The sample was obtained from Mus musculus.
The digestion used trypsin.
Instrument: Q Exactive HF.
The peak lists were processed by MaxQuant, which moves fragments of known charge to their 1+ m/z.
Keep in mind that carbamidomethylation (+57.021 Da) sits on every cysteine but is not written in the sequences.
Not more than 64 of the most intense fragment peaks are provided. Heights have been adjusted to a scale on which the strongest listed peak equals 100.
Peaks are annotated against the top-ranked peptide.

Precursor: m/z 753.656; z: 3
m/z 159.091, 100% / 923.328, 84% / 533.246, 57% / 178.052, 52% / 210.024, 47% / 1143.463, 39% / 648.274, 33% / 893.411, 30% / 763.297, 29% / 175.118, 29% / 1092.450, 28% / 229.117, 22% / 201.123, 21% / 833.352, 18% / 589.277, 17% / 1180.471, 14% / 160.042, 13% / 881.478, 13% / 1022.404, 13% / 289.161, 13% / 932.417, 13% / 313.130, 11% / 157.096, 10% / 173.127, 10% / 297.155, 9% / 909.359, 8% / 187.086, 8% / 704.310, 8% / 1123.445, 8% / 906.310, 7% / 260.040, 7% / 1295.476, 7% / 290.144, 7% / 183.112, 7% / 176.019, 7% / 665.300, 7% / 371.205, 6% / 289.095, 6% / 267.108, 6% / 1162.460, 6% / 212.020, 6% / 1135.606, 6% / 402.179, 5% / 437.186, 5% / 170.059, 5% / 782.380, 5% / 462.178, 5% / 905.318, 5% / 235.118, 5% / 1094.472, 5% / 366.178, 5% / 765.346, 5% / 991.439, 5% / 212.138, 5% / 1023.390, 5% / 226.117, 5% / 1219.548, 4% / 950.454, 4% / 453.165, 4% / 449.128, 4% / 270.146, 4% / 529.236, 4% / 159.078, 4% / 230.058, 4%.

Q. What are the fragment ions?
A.
175.118 → y1
290.144 → y2
533.246 → y4
648.274 → y5
763.297 → y6
923.328 → y7
462.178 → y7^2+
1022.404 → y8
1123.445 → y9
1180.471 → y10
833.352 → y14^2+
229.117 → b2
765.346 → b7
893.411 → b8
905.318 → y7-H2O
906.310 → y7-NH3
453.165 → y7-H2O^2+
1162.460 → y10-H2O
1219.548 → b11-H2O
201.123 → a2
159.078 → int(GT)
267.108 → int(EH)
366.178 → int(VEH)
437.186 → int(HNGQ)
159.091 → imm. W

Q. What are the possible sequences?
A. VEVEHNGQWGTVCDDGWDR (confidence 99%)

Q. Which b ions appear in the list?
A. b2, b7 and b8.